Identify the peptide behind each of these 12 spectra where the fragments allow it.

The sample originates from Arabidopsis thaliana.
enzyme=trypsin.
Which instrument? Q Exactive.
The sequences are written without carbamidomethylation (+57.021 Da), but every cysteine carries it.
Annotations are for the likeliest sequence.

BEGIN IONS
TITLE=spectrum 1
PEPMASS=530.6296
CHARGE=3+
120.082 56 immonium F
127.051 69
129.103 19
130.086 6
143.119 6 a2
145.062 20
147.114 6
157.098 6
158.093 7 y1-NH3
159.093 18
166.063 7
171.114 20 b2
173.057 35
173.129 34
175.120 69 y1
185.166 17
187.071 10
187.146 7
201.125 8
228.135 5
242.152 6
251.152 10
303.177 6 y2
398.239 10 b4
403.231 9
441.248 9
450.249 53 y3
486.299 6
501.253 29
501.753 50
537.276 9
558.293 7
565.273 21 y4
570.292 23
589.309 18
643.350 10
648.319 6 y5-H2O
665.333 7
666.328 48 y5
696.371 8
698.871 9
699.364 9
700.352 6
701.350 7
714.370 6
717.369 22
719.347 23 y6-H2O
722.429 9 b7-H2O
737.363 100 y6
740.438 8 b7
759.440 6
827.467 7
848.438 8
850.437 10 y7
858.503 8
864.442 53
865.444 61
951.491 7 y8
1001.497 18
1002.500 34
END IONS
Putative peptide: LGVQLQTIATDFQR
Certainty: 0.99
Alternative assignments: none found

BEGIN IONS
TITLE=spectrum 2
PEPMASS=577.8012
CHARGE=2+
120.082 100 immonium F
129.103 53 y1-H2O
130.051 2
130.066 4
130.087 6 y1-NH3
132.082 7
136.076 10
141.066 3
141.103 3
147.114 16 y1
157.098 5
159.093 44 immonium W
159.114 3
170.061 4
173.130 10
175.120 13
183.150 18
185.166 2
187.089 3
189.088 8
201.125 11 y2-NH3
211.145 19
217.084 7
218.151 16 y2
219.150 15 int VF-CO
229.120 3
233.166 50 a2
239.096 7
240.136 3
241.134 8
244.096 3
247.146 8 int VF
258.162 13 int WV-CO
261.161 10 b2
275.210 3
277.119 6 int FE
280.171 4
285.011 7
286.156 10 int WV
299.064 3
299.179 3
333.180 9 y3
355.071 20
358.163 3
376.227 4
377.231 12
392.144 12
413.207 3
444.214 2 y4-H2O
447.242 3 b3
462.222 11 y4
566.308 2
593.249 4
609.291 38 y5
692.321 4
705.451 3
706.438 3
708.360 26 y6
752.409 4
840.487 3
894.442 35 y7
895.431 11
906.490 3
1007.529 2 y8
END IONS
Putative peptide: FLWVFEDAK
Certainty: 0.85
Alternative assignments: FIWVFEDAK [0.10]
The sequence fits with Ile and with Leu.

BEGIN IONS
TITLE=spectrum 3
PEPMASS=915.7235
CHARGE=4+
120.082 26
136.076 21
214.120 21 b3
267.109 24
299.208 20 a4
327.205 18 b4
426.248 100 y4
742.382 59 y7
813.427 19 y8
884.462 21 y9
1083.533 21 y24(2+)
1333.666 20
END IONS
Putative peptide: GGVLLDDLLVAEDLAAAETTSAASHAAAAAAATNTPPGR
Certainty: 0.60
Alternative assignments: none of these [0.40]

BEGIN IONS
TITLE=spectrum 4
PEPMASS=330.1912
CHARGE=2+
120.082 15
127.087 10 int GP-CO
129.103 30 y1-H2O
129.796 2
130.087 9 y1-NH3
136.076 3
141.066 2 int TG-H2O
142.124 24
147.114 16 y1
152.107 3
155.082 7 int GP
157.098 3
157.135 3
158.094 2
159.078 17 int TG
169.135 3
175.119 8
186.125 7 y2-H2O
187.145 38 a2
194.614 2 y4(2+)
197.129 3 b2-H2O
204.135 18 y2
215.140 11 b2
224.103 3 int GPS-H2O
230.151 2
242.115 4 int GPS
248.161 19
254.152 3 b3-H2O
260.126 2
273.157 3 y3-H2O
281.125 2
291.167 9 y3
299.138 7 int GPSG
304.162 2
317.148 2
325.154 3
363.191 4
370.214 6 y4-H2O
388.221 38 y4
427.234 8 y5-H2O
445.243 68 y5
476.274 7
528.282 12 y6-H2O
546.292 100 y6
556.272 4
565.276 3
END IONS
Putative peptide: ITGPSGK
Certainty: 0.99
Alternative assignments: none found

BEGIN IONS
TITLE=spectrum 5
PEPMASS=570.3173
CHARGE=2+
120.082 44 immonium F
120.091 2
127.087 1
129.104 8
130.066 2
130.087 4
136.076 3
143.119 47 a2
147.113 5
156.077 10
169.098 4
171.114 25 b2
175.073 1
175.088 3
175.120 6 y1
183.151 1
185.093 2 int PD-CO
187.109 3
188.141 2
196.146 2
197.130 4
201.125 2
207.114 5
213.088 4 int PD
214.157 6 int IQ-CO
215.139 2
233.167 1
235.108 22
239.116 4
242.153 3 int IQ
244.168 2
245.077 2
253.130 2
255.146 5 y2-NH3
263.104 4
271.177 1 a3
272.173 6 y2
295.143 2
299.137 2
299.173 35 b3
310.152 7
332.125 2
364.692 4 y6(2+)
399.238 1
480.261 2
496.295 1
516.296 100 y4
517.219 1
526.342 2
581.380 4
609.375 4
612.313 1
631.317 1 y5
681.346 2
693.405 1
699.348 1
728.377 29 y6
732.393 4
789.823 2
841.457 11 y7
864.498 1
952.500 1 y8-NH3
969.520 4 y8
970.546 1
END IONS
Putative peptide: GIQLPDPFPR
Certainty: 0.99
Alternative assignments: none found

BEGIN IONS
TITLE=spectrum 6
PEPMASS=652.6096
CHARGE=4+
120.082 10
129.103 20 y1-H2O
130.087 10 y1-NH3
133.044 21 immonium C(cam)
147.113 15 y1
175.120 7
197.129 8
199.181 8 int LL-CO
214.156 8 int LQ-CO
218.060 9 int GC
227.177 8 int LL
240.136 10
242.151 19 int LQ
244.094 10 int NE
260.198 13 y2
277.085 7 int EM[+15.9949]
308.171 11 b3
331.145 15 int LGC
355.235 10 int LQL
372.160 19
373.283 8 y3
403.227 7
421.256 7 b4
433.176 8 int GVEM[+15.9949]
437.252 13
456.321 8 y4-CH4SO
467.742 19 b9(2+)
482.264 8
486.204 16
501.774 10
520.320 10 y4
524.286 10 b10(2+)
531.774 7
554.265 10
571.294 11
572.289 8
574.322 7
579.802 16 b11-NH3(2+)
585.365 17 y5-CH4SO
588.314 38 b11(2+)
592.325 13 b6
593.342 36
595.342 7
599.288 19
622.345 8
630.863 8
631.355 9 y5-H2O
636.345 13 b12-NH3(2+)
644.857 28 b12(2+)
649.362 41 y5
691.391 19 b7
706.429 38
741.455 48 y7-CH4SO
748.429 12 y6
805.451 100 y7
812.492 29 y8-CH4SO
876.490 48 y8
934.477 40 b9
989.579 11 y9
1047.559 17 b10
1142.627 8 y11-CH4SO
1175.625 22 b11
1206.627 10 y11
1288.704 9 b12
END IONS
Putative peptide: IGHLGNVNELQLLGCLAGVEM[+15.9949]ILK
Certainty: 0.99
Alternative assignments: none found

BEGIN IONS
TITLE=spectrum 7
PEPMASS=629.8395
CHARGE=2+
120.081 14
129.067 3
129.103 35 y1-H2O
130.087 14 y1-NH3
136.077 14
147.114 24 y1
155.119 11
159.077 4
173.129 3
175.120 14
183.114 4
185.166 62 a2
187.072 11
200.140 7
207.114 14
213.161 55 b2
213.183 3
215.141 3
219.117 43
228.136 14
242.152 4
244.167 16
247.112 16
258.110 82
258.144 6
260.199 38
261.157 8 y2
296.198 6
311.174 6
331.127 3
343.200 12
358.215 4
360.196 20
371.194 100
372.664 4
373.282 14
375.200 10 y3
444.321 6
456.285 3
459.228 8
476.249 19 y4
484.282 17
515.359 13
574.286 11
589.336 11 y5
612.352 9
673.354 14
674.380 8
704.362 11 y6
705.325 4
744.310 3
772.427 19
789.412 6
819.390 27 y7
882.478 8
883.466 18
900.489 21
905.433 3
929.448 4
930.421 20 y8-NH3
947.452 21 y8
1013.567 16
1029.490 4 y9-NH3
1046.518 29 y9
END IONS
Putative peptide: VLVQDDLTNNK
Certainty: 0.99
Alternative assignments: none found

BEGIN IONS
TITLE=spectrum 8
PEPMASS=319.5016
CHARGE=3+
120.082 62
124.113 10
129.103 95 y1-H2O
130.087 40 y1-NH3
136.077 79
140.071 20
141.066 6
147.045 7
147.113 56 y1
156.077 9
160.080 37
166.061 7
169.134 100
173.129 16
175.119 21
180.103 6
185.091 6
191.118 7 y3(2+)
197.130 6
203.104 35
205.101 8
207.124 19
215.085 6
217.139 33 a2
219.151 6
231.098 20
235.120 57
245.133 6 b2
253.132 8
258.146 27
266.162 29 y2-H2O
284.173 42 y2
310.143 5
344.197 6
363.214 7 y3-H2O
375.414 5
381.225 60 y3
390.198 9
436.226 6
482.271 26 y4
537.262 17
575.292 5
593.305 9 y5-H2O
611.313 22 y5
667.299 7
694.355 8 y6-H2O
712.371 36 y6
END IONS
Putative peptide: LMTETPHK
Certainty: 0.99
Alternative assignments: none found

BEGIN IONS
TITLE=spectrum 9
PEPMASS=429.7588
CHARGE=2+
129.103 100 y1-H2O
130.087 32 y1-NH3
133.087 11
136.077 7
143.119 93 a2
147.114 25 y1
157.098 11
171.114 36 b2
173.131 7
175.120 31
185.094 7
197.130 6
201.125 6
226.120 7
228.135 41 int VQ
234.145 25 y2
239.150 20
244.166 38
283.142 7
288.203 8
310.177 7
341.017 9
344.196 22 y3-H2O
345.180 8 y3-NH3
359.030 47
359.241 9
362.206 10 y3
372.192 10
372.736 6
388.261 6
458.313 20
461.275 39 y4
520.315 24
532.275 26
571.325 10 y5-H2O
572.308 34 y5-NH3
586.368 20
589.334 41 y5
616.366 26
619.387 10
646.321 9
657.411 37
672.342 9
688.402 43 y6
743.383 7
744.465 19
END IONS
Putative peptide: GLVQVQSK
Certainty: 0.99
Alternative assignments: none found

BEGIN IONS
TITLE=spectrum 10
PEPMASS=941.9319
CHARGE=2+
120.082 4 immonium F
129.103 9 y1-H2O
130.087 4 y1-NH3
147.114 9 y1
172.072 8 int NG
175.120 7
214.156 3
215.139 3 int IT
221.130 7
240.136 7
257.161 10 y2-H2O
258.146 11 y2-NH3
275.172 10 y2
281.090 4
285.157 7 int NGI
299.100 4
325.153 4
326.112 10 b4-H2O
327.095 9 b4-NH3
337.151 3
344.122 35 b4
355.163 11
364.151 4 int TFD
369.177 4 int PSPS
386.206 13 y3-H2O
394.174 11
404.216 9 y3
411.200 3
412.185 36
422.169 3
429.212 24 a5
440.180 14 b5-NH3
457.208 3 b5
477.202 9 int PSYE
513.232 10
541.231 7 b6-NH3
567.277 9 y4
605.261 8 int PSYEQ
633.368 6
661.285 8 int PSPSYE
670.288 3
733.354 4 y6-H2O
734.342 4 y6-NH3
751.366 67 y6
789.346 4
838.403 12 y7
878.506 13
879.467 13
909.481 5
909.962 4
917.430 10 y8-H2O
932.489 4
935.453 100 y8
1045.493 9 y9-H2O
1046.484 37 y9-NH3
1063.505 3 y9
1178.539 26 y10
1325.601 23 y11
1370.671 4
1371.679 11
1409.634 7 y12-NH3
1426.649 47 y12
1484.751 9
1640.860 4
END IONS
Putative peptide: GDNGITFDQPSPSYEQK
Certainty: 0.99
Alternative assignments: none found

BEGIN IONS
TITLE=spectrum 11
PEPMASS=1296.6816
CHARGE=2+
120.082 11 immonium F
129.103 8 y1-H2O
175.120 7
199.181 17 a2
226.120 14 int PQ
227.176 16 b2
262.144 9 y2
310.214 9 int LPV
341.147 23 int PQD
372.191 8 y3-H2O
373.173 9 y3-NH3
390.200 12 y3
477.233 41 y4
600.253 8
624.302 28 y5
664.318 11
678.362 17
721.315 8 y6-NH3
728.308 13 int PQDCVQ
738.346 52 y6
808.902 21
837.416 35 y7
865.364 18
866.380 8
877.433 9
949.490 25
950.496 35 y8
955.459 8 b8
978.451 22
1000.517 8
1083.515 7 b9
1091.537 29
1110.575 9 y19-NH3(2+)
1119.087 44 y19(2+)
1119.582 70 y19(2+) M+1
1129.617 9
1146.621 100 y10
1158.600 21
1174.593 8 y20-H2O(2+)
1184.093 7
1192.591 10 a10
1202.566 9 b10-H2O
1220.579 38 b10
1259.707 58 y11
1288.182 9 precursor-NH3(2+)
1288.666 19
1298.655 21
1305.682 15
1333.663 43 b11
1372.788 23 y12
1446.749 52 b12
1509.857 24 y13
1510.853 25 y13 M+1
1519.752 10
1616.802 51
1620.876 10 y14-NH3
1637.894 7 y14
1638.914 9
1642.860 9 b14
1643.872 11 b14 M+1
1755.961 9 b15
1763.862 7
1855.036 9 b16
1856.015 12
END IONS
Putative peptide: LLEPQDCVQHILPVIVNFSQDK
Certainty: 0.99
Alternative assignments: none found

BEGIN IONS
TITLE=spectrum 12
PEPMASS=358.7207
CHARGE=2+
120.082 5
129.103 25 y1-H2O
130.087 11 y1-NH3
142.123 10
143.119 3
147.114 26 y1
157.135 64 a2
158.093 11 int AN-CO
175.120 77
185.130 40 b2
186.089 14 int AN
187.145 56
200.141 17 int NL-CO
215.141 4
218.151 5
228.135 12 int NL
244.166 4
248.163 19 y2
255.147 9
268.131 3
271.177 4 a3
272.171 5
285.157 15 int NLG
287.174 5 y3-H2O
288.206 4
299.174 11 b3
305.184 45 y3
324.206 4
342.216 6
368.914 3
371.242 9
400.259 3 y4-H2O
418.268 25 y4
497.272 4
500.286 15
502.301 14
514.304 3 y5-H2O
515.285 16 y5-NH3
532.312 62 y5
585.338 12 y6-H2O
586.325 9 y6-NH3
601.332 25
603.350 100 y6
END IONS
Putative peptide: LANLGTK
Certainty: 0.99
Alternative assignments: none found